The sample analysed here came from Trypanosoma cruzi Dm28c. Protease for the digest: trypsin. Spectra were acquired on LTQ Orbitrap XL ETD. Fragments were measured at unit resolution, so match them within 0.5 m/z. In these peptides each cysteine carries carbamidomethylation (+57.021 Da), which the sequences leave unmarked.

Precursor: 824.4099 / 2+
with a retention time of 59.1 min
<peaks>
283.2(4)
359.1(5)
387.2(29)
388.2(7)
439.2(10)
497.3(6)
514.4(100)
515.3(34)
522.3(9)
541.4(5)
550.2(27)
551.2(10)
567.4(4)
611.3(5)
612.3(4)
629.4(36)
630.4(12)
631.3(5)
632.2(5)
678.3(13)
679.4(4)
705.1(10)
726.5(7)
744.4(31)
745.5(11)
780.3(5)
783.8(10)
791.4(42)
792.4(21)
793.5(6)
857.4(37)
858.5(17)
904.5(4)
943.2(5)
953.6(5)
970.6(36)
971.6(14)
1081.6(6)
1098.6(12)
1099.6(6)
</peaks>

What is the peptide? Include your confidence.
#1 (-17.03)-QQFYQLLDDPNKR (0.99)

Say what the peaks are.
* 359.1 = a(3)
* 387.2 = b(3)
* 388.2 = b(3) iso1
* 497.3 = y(4)-NH3
* 514.4 = y(4)
* 515.3 = y(4) iso1
* 522.3 = a(4)
* 550.2 = b(4)
* 551.2 = b(4) iso1
* 611.3 = y(5)-H2O
* 629.4 = y(5)
* 630.4 = y(5) iso1
* 678.3 = b(5)
* 679.4 = b(5) iso1
* 705.1 = y(11)^2+
* 726.5 = y(6)-H2O
* 744.4 = y(6)
* 745.5 = y(6) iso1
* 791.4 = b(6)
* 792.4 = b(6) iso1
* 857.4 = y(7)
* 858.5 = y(7) iso1
* 904.5 = b(7)
* 953.6 = y(8)-NH3
* 970.6 = y(8)
* 971.6 = y(8) iso1
* 1081.6 = y(9)-NH3
* 1098.6 = y(9)
* 1099.6 = y(9) iso1

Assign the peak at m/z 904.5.
m/z 904.5 = b(7); the first 7 residues (QQFYQLL), charge 1+.

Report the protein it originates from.
NTF2-related export protein (Tc00.1047053508173.180, Q4DV68), residues 19 to 31.

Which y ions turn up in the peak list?
y4, y5, y6, y7, y8, y9 and y11.